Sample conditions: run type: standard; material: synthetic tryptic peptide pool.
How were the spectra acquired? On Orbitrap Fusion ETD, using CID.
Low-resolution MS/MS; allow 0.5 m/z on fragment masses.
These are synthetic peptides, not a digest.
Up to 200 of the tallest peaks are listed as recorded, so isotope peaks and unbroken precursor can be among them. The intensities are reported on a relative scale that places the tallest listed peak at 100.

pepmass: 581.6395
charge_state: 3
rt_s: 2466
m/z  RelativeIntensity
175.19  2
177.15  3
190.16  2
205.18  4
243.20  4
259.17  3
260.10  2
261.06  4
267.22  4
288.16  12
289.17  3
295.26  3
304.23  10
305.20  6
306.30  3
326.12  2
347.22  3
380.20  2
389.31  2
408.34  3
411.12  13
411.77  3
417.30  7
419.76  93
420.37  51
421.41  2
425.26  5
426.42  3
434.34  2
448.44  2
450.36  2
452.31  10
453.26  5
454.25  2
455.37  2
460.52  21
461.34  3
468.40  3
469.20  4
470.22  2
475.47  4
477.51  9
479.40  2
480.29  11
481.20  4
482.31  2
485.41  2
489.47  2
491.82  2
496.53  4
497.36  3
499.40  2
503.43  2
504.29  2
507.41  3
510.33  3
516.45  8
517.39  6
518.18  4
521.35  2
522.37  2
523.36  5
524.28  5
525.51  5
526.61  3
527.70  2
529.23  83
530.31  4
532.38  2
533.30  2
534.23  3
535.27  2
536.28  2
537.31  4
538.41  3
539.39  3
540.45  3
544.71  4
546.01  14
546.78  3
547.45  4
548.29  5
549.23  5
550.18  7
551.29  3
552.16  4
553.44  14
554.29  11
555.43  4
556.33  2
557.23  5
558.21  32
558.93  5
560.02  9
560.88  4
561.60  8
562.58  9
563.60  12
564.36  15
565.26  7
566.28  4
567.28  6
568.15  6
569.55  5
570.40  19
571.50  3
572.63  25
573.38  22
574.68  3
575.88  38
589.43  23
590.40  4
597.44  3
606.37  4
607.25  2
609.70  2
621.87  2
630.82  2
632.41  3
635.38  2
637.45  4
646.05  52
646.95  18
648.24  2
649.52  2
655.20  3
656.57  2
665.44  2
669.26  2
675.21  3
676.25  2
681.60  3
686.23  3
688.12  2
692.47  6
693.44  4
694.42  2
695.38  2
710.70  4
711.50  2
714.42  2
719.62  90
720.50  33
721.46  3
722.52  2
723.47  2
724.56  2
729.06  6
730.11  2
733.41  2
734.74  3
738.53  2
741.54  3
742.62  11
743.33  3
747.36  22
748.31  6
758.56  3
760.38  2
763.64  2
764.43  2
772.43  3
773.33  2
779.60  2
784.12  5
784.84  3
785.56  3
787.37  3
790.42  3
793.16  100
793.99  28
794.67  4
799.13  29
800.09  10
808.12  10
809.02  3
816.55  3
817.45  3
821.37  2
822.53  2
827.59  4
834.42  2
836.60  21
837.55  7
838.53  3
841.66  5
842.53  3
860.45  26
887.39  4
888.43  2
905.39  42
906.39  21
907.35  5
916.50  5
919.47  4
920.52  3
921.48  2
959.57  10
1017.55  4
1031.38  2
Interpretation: ASFFLSHDQRFFLK (99%)
Modified residues: none | Theoretical neutral mass: 1741.8940 Da | Precursor error: +1.5 ppm | Matched intensity: 42%
Ions assigned: 419.76 y6^2+, 477.51 y7^2+, 546.01 y8^2+, 589.43 y9^2+, 646.05 y10^2+, 719.62 y11^2+, 480.29 y11^3+, 793.16 y12^2+, 529.23 y12^3+, 836.60 y13^2+, 558.21 y13^3+, 905.39 b8, 742.62 b12^2+, 799.13 b13^2+, 288.16 b3-H2O, 575.88 prec-H2O^3+, 906.39 b8 isotope